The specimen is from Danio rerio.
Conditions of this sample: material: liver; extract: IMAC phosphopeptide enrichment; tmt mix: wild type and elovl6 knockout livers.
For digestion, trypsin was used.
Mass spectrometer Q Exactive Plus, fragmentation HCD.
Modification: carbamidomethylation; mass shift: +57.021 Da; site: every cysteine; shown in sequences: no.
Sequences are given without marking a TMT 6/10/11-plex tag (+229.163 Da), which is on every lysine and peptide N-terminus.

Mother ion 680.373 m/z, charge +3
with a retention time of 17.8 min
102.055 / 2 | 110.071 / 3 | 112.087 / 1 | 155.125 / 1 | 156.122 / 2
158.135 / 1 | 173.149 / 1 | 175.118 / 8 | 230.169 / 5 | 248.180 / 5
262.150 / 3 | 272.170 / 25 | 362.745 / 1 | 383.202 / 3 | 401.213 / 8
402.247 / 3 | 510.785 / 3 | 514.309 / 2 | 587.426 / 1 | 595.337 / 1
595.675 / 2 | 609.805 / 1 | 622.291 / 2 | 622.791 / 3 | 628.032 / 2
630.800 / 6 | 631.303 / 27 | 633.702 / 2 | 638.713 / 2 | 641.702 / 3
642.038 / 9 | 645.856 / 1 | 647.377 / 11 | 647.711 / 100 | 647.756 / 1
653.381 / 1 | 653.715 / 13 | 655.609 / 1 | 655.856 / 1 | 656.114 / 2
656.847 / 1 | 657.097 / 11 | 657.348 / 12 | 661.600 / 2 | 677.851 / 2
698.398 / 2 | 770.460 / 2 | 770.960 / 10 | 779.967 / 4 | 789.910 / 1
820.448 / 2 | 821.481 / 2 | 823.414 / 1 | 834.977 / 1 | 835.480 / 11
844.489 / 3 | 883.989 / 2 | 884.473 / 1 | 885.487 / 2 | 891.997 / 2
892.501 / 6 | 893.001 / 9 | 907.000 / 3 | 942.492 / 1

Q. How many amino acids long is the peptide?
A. It has 11 residues.

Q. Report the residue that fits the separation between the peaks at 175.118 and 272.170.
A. Here the gap is 97.052, a match for proline (P) with its residue mass of 97.053.

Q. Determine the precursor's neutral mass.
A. 2038.097 Da, where the mass equals 3 times (m/z − 1.00728).

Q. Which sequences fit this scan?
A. {"KHAGS[+79.9663]FKDEPR": "99%"}

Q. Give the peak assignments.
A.
175.118: y_1
272.170: y_2
401.213: y_3
510.785: y_6++
622.791: y_8++
587.426: b_1
362.745: b_2++
884.473: b_9++
383.202: y_3-H2O
677.851: y_10-H3PO4++
770.960: b_8-H3PO4++
835.480: b_9-H3PO4++
647.711: precursor-H3PO4+++
102.055: Imm-E
110.071: Imm-H
112.087: Imm-R-NH3
230.169: intact tag

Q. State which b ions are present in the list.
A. b1, b2 and b9.

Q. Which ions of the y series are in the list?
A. y1, y2, y3, y6 and y8.